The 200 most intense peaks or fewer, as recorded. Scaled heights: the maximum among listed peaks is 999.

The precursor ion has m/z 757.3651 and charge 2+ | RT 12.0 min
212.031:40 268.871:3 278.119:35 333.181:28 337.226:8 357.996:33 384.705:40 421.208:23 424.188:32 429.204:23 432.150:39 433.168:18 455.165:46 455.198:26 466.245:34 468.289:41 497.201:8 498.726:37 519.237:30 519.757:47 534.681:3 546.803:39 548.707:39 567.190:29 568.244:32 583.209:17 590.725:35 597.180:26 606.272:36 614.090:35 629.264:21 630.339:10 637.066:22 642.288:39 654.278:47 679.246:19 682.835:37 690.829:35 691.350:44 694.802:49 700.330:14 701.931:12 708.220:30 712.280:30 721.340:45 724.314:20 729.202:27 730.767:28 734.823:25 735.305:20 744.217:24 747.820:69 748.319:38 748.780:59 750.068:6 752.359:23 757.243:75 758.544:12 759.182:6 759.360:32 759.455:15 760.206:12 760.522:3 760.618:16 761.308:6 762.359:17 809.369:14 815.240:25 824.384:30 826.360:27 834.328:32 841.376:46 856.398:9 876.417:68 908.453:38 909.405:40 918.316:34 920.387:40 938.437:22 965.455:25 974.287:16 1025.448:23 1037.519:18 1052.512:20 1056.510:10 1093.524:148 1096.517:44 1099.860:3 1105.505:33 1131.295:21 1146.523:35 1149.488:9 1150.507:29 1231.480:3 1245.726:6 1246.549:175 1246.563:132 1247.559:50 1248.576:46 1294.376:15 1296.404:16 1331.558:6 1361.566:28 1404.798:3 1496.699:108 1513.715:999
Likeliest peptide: APVPADSNSGVGEKAD
Estimated probability: 0.55
Peak annotations: 333.181 y3; 519.237 y5; 762.359 y8; 876.417 y9; 1149.488 y12; 1246.549 y13; 752.359 b8; 1052.512 b12; 690.829 b15^2+; 1513.715 precursor; 1247.559 y13 iso1

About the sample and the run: Organism of origin: Chlamydomonas reinhardtii. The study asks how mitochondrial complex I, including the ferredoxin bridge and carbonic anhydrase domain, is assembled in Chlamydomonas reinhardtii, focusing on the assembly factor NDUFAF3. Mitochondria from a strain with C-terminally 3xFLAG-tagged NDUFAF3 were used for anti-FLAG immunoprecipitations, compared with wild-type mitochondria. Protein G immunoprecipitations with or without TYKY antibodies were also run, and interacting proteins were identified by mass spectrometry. The sample: material: purified mitochondria; extract: immunoprecipitation eluate. The protease here was trypsin. Tandem mass spectra were obtained on Q Exactive.